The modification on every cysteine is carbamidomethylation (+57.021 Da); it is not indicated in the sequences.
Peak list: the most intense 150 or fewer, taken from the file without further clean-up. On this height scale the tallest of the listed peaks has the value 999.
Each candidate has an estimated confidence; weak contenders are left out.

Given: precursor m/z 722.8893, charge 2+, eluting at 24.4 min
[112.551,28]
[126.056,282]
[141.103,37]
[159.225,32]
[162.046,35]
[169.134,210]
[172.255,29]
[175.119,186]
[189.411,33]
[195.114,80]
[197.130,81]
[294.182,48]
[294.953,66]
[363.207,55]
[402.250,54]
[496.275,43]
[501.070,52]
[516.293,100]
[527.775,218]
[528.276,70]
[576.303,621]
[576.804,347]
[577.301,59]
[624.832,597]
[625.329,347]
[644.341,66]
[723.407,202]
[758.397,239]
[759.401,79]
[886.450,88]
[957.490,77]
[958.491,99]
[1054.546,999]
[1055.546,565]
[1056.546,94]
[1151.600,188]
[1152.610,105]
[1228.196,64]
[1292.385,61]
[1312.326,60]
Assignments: 175.12 (y1) | 402.25 (y3) | 516.29 (y4) | 644.34 (y5) | 758.40 (y6) | 886.45 (y7) | 957.49 (y8) | 1054.55 (y9) | 527.78 (y9^2+) | 1151.60 (y10) | 576.30 (y10^2+) | 624.83 (y11^2+) | 197.13 (b2) | 294.18 (b3) | 169.13 (a2) | 195.11 (internal-PP) | 363.21 (internal-PPPA) | 528.28 (y9^2+ 13C) | 576.80 (y10^2+ 13C) | 577.30 (y10^2+ 13C2) | 625.33 (y11^2+ 13C) | 759.40 (y6 13C) | 1055.55 (y9 13C) | 1056.55 (y9 13C2) | 1152.61 (y10 13C)
Rank 1: PVPPPAQNQNQVR
Match probability: 99%
Error: +4.0 ppm
Intensity explained: 83%
Source protein: Zyxin (ZYX, Q15942)
Residues: 331-343
Observed mass: 1443.764 Da

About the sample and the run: The origin of the sample is Homo sapiens. Method used for fragmentation: HCD.